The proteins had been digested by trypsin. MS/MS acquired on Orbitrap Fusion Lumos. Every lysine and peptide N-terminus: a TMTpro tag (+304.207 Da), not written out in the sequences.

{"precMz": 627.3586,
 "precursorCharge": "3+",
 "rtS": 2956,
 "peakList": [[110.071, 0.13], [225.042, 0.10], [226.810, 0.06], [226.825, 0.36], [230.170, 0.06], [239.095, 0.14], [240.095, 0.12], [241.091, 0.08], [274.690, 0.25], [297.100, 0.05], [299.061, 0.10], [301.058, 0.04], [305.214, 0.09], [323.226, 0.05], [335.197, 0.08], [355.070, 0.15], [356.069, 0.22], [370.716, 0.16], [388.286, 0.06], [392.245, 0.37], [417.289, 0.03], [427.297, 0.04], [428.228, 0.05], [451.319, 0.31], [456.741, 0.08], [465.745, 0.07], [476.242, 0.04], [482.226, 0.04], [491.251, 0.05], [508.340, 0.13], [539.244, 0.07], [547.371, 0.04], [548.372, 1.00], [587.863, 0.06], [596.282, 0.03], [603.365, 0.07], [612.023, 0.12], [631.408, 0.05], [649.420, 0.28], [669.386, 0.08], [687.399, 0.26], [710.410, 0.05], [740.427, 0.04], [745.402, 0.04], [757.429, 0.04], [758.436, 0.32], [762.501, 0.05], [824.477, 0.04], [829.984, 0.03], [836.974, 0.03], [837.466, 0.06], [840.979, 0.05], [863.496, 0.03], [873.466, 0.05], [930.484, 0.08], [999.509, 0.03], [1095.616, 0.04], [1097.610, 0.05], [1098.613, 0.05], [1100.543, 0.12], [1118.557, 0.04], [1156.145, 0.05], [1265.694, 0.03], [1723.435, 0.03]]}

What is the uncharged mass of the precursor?
First m/z − 1.00728, then × 3: 1879.054 Da.

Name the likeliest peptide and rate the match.
SPPTAN[Deamidated]GSTITPK (confidence 99%)

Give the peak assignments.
[(451.319, "y1"), (548.372, "y2"), (274.690, "y2^2"), (649.420, "y3"), (762.501, "y4"), (392.245, "b1"), (687.399, "b4"), (758.436, "b5"), (873.466, "b6"), (930.484, "b7"), (1118.557, "b9"), (631.408, "y3-H2O"), (669.386, "b4-H2O"), (740.427, "b5-H2O"), (999.509, "b8-H2O"), (1100.543, "b9-H2O"), (482.226, "internal PPTAN[Deamidated]"), (539.244, "internal PPTAN[Deamidated]G"), (305.214, "tag ion")]

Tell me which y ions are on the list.
y1, y2, y3 and y4.

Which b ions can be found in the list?
b1, b4, b5, b6, b7 and b9.

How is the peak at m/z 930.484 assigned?
The peak at m/z 930.484 belongs to b7, i.e. the first 7 residues (SPPTANG), charge 1+.